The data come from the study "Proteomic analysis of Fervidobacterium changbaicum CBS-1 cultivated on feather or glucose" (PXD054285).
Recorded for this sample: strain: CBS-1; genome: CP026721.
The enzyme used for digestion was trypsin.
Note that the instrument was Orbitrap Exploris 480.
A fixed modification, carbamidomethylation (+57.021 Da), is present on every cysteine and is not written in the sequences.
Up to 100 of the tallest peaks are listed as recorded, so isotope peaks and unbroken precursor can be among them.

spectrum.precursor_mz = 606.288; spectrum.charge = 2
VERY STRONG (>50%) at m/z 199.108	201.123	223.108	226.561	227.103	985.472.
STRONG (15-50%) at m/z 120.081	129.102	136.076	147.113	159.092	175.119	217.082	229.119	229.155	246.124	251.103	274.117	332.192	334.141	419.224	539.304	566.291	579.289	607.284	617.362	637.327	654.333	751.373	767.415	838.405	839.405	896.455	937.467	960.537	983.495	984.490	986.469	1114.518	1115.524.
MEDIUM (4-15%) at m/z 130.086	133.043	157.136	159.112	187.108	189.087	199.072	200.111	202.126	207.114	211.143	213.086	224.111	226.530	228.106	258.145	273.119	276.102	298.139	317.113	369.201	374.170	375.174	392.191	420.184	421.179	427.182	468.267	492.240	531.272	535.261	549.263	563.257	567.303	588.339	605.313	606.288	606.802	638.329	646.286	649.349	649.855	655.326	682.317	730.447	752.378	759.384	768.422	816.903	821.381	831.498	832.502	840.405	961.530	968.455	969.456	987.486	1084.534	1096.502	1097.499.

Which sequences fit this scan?
PEFSNAFSGQK (firm, 99%)

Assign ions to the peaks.
y1: 147.113
y3: 332.192
y4: 419.224
y5: 566.291
y6: 637.327
y7: 751.373
y8: 838.405
y9: 985.472
y10: 1114.518
b2: 227.103
b3: 374.170
b6: 646.286
y1-H2O: 129.102
y1-NH3: 130.086
y2-NH3: 258.145
y5-NH3: 549.263
y8-NH3: 821.381
y9-NH3: 968.455
y10-H2O: 1096.502
a2: 199.108
p++: 606.288
internal SNA: 273.119
internal FSNA: 420.184
imm. F: 120.081
a2 isotope: 200.111
b2 isotope: 228.106
y6 isotope: 638.329
y7 isotope: 752.378
y8 isotope: 839.405
y8 2nd isotope: 840.405
y9-NH3 isotope: 969.456
y9 isotope: 986.469
y10-H2O isotope: 1097.499
y10 isotope: 1115.524

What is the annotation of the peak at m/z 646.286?
At m/z 646.286 the ion is b6, which denotes the first 6 residues (PEFSNA), charge 1+.

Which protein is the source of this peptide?
Rubrerythrin (CBS1_00310, A0ABX5QPG1), residues 2 to 12.

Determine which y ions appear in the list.
y1, y3, y4, y5, y6, y7, y8, y9 and y10.

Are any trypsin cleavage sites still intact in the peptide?
No missed cleavages.